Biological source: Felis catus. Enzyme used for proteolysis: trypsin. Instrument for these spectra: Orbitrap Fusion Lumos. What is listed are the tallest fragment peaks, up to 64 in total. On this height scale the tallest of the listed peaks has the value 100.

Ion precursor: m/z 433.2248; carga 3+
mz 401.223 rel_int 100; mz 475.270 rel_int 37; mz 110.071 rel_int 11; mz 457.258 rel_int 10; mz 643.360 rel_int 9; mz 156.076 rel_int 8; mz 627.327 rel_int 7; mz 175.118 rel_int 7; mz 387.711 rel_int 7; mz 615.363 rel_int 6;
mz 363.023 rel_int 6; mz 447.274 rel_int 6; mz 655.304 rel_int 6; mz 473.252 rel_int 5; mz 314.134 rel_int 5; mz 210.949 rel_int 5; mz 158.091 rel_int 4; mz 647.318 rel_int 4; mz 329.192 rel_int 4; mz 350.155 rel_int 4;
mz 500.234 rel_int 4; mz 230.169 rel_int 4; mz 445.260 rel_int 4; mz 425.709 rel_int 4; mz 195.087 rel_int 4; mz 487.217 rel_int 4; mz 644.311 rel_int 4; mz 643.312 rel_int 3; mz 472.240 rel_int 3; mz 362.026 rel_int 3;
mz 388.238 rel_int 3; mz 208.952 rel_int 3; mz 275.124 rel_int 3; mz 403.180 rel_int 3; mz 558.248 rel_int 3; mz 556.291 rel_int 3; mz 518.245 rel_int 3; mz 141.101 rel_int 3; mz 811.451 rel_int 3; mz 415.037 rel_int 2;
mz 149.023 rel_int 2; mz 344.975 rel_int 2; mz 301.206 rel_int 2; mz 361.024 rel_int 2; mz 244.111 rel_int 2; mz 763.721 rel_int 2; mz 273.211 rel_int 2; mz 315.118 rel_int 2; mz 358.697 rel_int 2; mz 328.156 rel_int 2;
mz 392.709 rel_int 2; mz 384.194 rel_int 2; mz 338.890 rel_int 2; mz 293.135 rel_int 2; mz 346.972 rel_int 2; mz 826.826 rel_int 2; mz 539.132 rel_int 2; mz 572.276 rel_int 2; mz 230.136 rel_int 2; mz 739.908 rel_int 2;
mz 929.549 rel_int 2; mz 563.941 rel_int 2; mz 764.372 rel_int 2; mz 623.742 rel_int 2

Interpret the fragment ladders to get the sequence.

The precursor has m/z 433.2248 and charge 3+, which gives a neutral mass of 1296.653 Da.

y-ion ladder, read starting at the C-terminus, from H2O plus a proton (19.018):
y1 156.076: +137.058 = H
y2 293.135: +137.059 = H
y3 350.155: +57.020 = G
y4 487.217: +137.062 = H
y5 558.248: +71.031 = A
y6 655.304: +97.056 = P
Remaining mass between the last y ion and MH+: 642.36 = residues left unassigned

Reading from the N-terminal end, the b series starts at a proton (1.007):
b1 301.206: +300.199 = A with the terminal +229.16
b2 388.238: +87.032 = S
b3 475.270: +87.032 = S
b5 643.360: +168.090 = a gap, perhaps A + P
b7 811.451: +168.091 = a gap, perhaps A + P

Reading, N- to C-terminus: (+229.16)-ASS[168.090]PAHGHH (unresolved stretches are given as masses).

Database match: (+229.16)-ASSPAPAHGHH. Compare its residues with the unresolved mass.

The gap of 168.090 is PA, calculated 168.090.
Peptide mass: 1296.653 Da (calculated).

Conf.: firm, 99%
Peaks accounted for:
b3 475.270
immonium H 110.071
b3-H2O 457.258
b5 643.360
y1 156.076
a5 615.363
a3 447.274
y6 655.304
y3 350.155
PAHGH internal 500.234
whole tag 230.169
y4 487.217
b2 388.238
y2-H2O 275.124
AHGH internal 403.180
y5 558.248
b7 811.451
b1 301.206
y4++ 244.111
a1 273.211
y6++ 328.156
y2 293.135